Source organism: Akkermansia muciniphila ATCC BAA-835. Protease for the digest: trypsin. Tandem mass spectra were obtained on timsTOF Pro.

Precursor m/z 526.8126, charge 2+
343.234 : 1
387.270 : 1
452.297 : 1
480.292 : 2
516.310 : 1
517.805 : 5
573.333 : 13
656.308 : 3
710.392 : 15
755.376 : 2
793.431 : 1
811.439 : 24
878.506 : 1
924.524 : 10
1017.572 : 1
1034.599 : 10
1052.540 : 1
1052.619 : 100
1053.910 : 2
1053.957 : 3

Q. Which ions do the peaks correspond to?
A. 387.27 -> y3 | 516.31 -> y4 | 573.33 -> y5 | 710.39 -> y6 | 811.44 -> y7 | 924.52 -> y8 | 343.23 -> b3 | 480.29 -> b4 | 878.51 -> b8 | 793.43 -> y7-H2O | 452.30 -> a4 | 517.81 -> prec-H2O++ | 1052.62 -> prec

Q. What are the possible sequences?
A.
1) KLTHGELVR - secure

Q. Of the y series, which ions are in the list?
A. y3, y4, y5, y6, y7 and y8.